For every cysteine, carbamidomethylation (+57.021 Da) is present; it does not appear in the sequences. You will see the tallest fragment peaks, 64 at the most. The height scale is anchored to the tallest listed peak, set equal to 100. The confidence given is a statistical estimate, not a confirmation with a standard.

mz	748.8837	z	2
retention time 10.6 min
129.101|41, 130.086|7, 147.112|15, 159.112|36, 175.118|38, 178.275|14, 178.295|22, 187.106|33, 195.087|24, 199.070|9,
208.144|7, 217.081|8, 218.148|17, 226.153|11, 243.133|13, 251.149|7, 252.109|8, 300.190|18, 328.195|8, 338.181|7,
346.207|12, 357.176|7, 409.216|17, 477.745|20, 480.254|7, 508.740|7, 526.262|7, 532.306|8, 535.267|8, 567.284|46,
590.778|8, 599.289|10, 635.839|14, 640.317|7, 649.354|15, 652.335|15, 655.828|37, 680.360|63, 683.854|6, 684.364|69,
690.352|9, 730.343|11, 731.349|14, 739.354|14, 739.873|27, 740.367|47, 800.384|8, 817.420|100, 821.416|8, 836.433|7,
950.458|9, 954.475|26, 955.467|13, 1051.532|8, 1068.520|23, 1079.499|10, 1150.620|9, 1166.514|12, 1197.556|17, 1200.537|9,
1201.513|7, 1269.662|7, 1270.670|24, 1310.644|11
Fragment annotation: y1 +R at 175.118; y2 +Y at 338.181; y3 +A at 409.216; y4 +A at 480.254; y5 +S at 567.284; y6 +L at 680.360; y7 +H at 817.420; y8 +H at 954.475; y8²⁺ at 477.745; y9 +N at 1068.520; y10 +E at 1197.556; y10²⁺ at 599.289; y11 +L at 1310.644; y11²⁺ at 655.828; b2 +SV at 187.106; b3 +L at 300.190; y7-NH3 at 800.384; y9-NH3²⁺ at 526.262; y10-NH3²⁺ at 590.778; a2 at 159.112; prec-H2O²⁺ at 739.873; prec-NH3²⁺ at 740.367; int. LE at 243.133; int. HL at 251.149; int. NH at 252.109; int. LEN at 357.176
ID: SVLENHHLSAAYR
Certainty: very high
Runners-up: nothing close
Mass error: -0.2 ppm; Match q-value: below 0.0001; Source protein: Dual specificity calcium/calmodulin-dependent 3',5'-cyclic nucleotide phosphodiesterase 1C (Pde1c, Q64338); Taxon: Mus musculus; Observed mass: 1495.753 Da; Residues the ladder does not order: S1-V2

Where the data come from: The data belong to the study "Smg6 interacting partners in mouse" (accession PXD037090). Derived from Mus musculus. Experimental condition: material: chromatoid body from testis; genotype: control (Smg6 floxed, Ngn3-Cre negative); extract: DDX4 immunoprecipitation (chromatoid body isolation). The enzyme used for digestion was trypsin. Recorded with HCD fragmentation (instrument: LTQ Orbitrap Elite).